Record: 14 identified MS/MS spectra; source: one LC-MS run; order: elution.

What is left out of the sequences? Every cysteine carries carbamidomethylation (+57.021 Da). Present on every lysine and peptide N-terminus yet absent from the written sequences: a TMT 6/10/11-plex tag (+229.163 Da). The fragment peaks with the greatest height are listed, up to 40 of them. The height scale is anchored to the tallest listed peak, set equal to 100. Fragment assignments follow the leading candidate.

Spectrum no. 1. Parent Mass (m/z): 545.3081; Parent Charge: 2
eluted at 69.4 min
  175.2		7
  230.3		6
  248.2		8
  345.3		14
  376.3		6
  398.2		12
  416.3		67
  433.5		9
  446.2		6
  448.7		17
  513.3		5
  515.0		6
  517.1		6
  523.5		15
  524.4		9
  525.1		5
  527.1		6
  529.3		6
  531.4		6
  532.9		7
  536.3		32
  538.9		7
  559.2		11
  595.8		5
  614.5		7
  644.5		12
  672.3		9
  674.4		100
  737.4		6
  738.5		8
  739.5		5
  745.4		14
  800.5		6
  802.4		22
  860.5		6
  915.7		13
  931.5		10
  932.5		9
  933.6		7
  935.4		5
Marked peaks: 674.4 (b4), 416.3 (y3), 536.3 (prec-H2O 2+), 802.4 (b5), 745.4 (y6), 345.3 (b1), 915.7 (b6), 644.5 (y5), 398.2 (y3-H2O), 559.2 (b3), 175.2 (y1), 446.2 (b2), 513.3 (y4-H2O)
Top hit: DTLDQLR
Confidence: high
Lower-ranked matches: none found
Protein: Uncharacterized protein (PAPYR_10124, A0ABQ8UCD7)

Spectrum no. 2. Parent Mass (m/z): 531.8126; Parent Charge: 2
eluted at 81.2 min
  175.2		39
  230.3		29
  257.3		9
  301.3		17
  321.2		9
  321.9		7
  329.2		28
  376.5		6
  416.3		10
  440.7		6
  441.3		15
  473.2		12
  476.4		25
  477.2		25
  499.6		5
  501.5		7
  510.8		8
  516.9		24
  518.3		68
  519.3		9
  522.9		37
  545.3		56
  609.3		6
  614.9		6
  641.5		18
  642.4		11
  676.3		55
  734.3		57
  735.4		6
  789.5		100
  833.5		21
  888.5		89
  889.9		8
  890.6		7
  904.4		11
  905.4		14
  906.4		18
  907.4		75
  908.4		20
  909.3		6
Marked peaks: 789.5 (b5), 888.5 (b6), 518.3 (y4), 734.3 (y6), 545.3 (b3), 676.3 (b4), 175.2 (y1), 522.9 (prec-H2O 2+), 329.2 (b1), 301.3 (a1), 416.3 (b2), 519.3 (y4 isotope), 735.4 (y6 isotope)
Top hit: VSEMLVR
Confidence: high
Lower-ranked matches: none found
Protein: Proteasome subunit alpha type-3 (PAPYR_10612, A0ABQ8U9T7)

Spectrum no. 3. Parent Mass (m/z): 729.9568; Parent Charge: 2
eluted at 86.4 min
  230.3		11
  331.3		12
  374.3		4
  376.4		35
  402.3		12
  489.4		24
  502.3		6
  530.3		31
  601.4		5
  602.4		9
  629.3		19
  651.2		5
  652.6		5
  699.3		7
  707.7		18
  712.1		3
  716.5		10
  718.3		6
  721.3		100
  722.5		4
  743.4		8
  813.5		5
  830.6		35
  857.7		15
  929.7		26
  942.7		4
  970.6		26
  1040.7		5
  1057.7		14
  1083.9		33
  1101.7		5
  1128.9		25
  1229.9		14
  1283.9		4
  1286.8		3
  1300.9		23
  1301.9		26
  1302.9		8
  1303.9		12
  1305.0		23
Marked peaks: 721.3 (prec-H2O 2+), 376.4 (y1), 830.6 (y5), 1083.9 (b8), 530.3 (b3), 970.6 (b7), 929.7 (y6), 1128.9 (y8), 489.4 (y2), 629.3 (b4), 857.7 (b6), 1057.7 (y7), 331.3 (b1), 402.3 (b2), 716.5 (y4), 602.4 (y3), 743.4 (b5), 502.3 (a3), 813.5 (y5-NH3), 601.4 (a4), 1040.7 (y7-NH3), 374.3 (a2), 942.7 (a7)
Top hit: TAQVNNLLK
Confidence: high
Lower-ranked matches: none found
Protein: Alpha amylase (PAPYR_4149, A0ABQ8UMR9)

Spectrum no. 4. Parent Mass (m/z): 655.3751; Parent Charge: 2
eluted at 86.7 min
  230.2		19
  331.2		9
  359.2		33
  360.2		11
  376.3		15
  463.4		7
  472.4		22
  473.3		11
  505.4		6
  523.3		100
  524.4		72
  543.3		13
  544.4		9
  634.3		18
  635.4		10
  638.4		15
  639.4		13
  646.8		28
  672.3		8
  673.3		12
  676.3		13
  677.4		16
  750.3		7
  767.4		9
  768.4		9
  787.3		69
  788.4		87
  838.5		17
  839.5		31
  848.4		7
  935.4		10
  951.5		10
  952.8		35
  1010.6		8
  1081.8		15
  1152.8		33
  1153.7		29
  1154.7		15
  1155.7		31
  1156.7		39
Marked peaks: 787.3 (b5-H2O), 359.2 (y1-NH3), 634.3 (y3), 376.3 (y1), 543.3 (b3-H2O), 676.3 (b4), 360.2 (y1-NH3 isotope)
Top hit: AFLDEEK
Confidence: fairly high
Lower-ranked matches: none found
Protein: IQ calmodulin-binding motif protein (PAPYR_1826, A0ABQ8URD3)

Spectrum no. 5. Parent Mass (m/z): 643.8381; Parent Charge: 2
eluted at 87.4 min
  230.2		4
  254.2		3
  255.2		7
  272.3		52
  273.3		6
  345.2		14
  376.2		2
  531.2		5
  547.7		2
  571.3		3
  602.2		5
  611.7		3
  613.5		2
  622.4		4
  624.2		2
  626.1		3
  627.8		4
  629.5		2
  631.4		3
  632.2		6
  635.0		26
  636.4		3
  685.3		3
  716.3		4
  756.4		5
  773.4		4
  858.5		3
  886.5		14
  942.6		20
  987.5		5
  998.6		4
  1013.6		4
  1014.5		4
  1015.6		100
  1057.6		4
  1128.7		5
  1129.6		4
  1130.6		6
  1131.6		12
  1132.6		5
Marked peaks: 1015.6 (b7), 272.3 (y2), 635.0 (prec-H2O 2+), 942.6 (y8), 345.2 (b1), 886.5 (b6), 255.2 (y2-NH3), 531.2 (b2), 602.2 (b3), 987.5 (a7), 716.3 (b4), 998.6 (b7-NH3), 773.4 (b5), 571.3 (y5), 858.5 (a6), 685.3 (y6), 254.2 (y2-H2O)
Top hit: DWANGLEPR
Confidence: high
Lower-ranked matches: none found
Protein: Hydrolase (PAPYR_5102, A0ABQ8UNH1)

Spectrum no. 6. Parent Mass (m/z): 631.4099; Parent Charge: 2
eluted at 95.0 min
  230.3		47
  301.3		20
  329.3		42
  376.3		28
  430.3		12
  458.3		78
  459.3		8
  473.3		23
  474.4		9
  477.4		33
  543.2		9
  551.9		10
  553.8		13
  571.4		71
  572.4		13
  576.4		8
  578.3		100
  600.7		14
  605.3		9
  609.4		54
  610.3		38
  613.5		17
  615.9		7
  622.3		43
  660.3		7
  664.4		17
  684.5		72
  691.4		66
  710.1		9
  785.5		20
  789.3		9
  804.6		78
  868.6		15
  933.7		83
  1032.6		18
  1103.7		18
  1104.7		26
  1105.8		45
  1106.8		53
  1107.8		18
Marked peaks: 578.3 (y3), 933.7 (y6), 458.3 (b2), 804.6 (y5), 684.5 (b4), 571.4 (b3), 691.4 (y4), 622.3 (prec-H2O 2+), 329.3 (b1), 477.4 (y2), 376.3 (y1), 785.5 (b5), 301.3 (a1), 868.6 (b6-H2O), 572.4 (b3 isotope), 430.3 (a2)
Top hit: VELITTK
Confidence: high
Lower-ranked matches: none found
Protein: threonine--tRNA ligase (PAPYR_30, A0ABQ8UUP6)

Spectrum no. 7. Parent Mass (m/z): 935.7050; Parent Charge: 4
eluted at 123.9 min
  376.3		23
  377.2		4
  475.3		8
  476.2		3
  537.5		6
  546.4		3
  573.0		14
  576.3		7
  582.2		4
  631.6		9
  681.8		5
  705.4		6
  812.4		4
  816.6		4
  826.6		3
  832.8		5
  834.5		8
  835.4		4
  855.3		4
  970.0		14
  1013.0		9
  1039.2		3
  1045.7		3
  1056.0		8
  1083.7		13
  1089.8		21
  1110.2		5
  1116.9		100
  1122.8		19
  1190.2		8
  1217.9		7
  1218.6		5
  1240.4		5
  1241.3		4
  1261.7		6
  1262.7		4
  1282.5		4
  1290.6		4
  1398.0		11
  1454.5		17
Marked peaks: 376.3 (y1), 631.6 (b11 2+), 834.5 (y5), 475.3 (y2), 576.3 (y3), 1261.7 (b11), 705.4 (y4), 377.2 (y1 isotope), 1262.7 (b11 isotope), 835.4 (y5 isotope), 1039.2 (b17 2+), 476.2 (y2 isotope)
Top hit: TASGEDAETAVTCEFDYKEDDIEETVK
Confidence: fairly high
Lower-ranked matches: none found
Protein: Alpha/beta-glucosidase agdc (PAPYR_7797, A0ABQ8UG69)

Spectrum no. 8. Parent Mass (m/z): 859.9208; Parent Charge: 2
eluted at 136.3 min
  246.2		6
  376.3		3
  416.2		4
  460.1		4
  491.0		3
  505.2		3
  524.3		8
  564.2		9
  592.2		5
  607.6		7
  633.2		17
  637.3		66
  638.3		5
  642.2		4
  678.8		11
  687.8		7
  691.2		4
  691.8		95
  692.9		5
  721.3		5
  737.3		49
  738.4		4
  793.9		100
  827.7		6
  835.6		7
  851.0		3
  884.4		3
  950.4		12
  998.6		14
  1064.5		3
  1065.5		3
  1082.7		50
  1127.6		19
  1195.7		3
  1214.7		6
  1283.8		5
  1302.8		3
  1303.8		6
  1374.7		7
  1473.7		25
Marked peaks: 637.3 (b3), 1082.7 (y9), 1473.7 (b10), 1127.6 (b7), 998.6 (b6), 524.3 (b2), 835.6 (b5), 1374.7 (b9), 246.2 (y2), 1214.7 (b8), 638.3 (b3 isotope), 721.3 (y6), 592.2 (y5), 1065.5 (y9-NH3), 851.0 (prec-H2O 2+), 884.4 (y7), 505.2 (y4), 1195.7 (y10), 1064.5 (y9-H2O)
Top hit: YMIPTYESCVLN
Confidence: high
Lower-ranked matches: none found
Protein: Parkin coregulated protein (PAPYR_5638, A0ABQ8UMG7)

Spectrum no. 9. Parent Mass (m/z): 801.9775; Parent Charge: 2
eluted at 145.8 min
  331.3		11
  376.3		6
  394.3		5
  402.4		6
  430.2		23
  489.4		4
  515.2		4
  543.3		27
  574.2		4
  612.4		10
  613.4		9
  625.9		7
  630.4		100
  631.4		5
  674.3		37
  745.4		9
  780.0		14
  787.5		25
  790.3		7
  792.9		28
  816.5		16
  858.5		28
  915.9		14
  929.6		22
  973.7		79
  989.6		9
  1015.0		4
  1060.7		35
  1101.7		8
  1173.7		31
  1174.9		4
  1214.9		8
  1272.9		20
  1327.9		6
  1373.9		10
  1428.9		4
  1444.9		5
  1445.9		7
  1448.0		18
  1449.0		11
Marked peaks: 630.4 (y5), 973.7 (b7), 674.3 (b4), 1060.7 (y9), 1173.7 (y10), 858.5 (b6), 792.9 (prec-H2O 2+), 543.3 (b3), 787.5 (b5), 430.2 (b2), 929.6 (y8), 1272.9 (y11), 816.5 (y7), 331.3 (b1), 612.4 (y5-H2O), 745.4 (y6), 1214.9 (b9), 1101.7 (b8), 402.4 (a2), 1327.9 (b10), 631.4 (y5 isotope), 1174.9 (y10 isotope), 1428.9 (b11)
Top hit: TVLMIADQLITR
Confidence: high
Lower-ranked matches: none found
Protein: non-specific serine/threonine protein kinase (PAPYR_1119, A0ABQ8UTM3)

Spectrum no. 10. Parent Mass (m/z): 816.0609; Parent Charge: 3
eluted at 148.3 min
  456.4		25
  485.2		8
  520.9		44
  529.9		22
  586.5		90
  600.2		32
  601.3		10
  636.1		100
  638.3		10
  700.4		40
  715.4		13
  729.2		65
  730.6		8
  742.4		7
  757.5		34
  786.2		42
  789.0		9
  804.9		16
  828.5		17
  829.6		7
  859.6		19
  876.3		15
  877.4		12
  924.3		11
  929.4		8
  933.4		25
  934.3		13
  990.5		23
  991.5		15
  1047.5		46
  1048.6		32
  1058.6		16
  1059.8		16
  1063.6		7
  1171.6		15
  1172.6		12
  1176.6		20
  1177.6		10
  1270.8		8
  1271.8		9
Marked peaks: 636.1 (b10 2+), 586.5 (b9 2+), 729.2 (y5), 1047.5 (y9), 786.2 (b14 2+), 700.4 (b11 2+), 757.5 (b13 2+), 600.2 (y4), 1048.6 (y9 isotope), 933.4 (y7), 990.5 (y8), 529.9 (b8 2+), 1176.6 (y10), 859.6 (b15 2+), 828.5 (b6), 1058.6 (b8), 876.3 (y6), 1171.6 (b9), 991.5 (y8 isotope), 715.4 (b5), 934.3 (y7 isotope), 1172.6 (b9 isotope), 924.3 (b16 2+), 601.3 (y4 isotope), 1177.6 (y10 isotope), 638.3 (y11 2+), 929.4 (b7 or y17-NH3 2+), 485.2 (y3), 1270.8 (b10), 829.6 (b6 isotope)
Top hit: EVDAALTEIVEGGGFEDYM[+15.9949]R
Confidence: high
Lower-ranked matches: none found
Protein: Proteasome subunit alpha type-6-B (PAPYR_4888, A0ABQ8UIP3)

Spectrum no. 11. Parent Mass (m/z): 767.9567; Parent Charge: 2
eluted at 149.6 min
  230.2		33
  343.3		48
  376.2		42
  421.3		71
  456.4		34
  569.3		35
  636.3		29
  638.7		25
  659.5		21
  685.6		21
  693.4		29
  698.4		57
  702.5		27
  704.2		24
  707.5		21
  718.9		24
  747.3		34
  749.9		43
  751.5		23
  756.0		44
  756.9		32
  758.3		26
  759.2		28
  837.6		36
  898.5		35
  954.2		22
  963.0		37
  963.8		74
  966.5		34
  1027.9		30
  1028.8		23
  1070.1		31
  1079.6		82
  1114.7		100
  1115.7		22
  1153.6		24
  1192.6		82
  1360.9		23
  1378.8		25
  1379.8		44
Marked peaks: 1114.7 (b8), 1192.6 (y10), 1079.6 (y9), 421.3 (y3), 698.4 (b4), 343.3 (b1), 837.6 (y7), 569.3 (b3), 898.5 (b6), 966.5 (y8), 456.4 (b2), 759.2 (prec-H2O 2+), 1360.9 (b10), 1115.7 (b8 isotope)
Top hit: LLLEVTTDFVR
Confidence: high
Lower-ranked matches: none found
Protein: Uncharacterized protein (PAPYR_921, A0ABQ8UT47)

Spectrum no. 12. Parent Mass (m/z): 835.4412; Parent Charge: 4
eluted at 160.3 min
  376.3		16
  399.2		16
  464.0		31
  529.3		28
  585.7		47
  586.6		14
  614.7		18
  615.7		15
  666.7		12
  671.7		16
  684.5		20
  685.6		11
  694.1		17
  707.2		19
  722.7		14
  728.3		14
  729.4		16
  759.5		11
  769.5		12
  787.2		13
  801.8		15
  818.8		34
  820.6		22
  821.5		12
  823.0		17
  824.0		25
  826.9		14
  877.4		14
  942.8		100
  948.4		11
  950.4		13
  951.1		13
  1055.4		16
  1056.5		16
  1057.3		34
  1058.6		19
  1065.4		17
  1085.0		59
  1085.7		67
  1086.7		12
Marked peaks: 942.8 (y16 2+), 1085.0 (y19 2+), 585.7 (b9 2+), 1057.3 (b8), 464.0 (b7 2+), 684.5 (b5), 694.1 (y11 2+ or y5), 1055.4 (b18 2+), 729.4 (y12 2+), 877.4 (b15 2+), 685.6 (b5 isotope)
Top hit: ANAVVLEMLGDLPEAEARPPENVLFVCR
Confidence: fairly high
Lower-ranked matches: none found
Protein: Peptidyl-prolyl cis-trans isomerase (PAPYR_1991, A0ABQ8UQI4)

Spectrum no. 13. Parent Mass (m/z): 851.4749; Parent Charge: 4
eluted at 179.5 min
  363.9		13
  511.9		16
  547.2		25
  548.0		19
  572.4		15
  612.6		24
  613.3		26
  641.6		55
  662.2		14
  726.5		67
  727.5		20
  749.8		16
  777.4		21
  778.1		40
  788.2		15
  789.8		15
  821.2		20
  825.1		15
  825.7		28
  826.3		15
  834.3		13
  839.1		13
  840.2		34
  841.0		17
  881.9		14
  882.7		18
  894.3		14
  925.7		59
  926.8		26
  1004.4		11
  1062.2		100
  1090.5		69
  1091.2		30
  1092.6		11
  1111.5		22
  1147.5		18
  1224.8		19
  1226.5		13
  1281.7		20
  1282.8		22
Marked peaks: 1090.5 (y20 2+), 726.5 (y5), 925.7 (b17 2+), 641.6 (b11 2+ or y10 2+), 840.2 (y6), 825.7 (b15 2+), 1111.5 (b9), 1282.8 (y10), 777.4 (y13 2+), 727.5 (y5 isotope), 1281.7 (b11), 821.2 (y14 2+), 1224.8 (b10), 572.4 (y3), 881.9 (b16 2+), 363.9 (y5 2+)
Top hit: AFLTSFGSALGPEAALSGVDVMVINPGPVK
Confidence: fairly high
Lower-ranked matches: none found
Protein: Short-chain dehydrogenase (PAPYR_2070, A0ABQ8UQR6)

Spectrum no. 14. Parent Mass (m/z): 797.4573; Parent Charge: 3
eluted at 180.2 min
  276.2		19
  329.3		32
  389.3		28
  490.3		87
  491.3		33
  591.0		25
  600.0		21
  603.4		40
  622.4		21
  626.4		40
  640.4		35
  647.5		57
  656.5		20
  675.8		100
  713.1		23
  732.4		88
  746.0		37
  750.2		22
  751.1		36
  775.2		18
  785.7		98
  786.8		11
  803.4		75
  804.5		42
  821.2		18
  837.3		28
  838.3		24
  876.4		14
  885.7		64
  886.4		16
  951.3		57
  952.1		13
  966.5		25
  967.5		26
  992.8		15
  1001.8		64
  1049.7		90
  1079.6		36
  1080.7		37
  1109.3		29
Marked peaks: 490.3 (y4), 803.4 (b5), 1001.8 (b17 2+), 885.7 (b15-H2O 2+), 647.5 (b11-H2O 2+), 951.3 (b16 2+), 804.5 (b5 isotope), 603.4 (y5), 746.0 (y14 2+), 1079.6 (y9), 640.4 (b4 or y11 2+), 491.3 (y4 isotope), 329.3 (b1), 837.3 (y7), 389.3 (y3), 591.0 (b10-H2O 2+), 966.5 (y8), 713.1 (b12 2+), 622.4 (b4-H2O), 600.0 (b10 2+), 656.5 (b11 2+), 276.2 (y2), 821.2 (b14 2+), 992.8 (b17-H2O 2+), 876.4 (y16 2+)
Top hit: VPLTYPPGGSILESFLTITR
Confidence: high
Lower-ranked matches: none found
Protein: Small RNA degrading nuclease 5 (PAPYR_9414, A0ABQ8U8G2)

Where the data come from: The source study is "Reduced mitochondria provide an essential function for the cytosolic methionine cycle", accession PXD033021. Sample species: Paratrimastix pyriformis. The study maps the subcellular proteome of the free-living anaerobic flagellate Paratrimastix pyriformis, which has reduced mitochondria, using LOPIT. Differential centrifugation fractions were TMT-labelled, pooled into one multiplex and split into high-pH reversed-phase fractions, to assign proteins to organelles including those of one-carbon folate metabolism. Recorded for this sample: material: cells; tmt channels: differential centrifugation subcellular fractions (LOPIT). The proteins underwent trypsin digestion. Fragmentation was carried out by CID, with Orbitrap Fusion as the instrument. Fragment masses are of low resolution, good to about 0.5 m/z.